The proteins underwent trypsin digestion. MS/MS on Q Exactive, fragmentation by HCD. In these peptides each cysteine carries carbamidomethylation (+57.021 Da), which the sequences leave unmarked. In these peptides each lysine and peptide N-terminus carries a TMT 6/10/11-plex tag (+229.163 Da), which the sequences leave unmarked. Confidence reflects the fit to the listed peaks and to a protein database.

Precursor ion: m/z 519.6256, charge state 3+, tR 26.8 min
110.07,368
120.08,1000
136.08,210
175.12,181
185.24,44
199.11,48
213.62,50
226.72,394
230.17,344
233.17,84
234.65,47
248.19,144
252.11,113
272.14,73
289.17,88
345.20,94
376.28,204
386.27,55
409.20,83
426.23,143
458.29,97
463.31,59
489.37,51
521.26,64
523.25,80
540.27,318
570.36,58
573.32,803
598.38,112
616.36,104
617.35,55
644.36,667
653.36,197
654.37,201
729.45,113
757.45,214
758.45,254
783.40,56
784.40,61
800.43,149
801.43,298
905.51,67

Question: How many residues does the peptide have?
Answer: It has 11 residues.

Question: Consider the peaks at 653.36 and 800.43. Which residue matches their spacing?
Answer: The observed gap, 147.07, agrees with the residue mass of phenylalanine (F), 147.07.

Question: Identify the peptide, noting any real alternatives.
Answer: DLDAIFINHNR
Est. probability: 0.99

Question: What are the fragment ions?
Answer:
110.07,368 imm. H
120.08,1000 imm. F
136.08,210 ?
175.12,181 y1
185.24,44 ?
199.11,48 ?
213.62,50 y3++
226.72,394 ?
230.17,344 intact tag
233.17,84 ?
234.65,47 ?
248.19,144 ?
252.11,113 int. NH
272.14,73 y2-NH3
289.17,88 y2
345.20,94 b1
376.28,204 ?
386.27,55 ?
409.20,83 y3-NH3
426.23,143 y3
458.29,97 b2
463.31,59 ?
489.37,51 ?
521.26,64 ?
523.25,80 y4-NH3
540.27,318 y4
570.36,58 ?
573.32,803 b3
598.38,112 ?
616.36,104 a4
617.35,55 ?
644.36,667 b4
653.36,197 y5
654.37,201 ?
729.45,113 a5
757.45,214 b5
758.45,254 ?
783.40,56 y6-NH3
784.40,61 ?
800.43,149 y6
801.43,298 ?
905.51,67 ?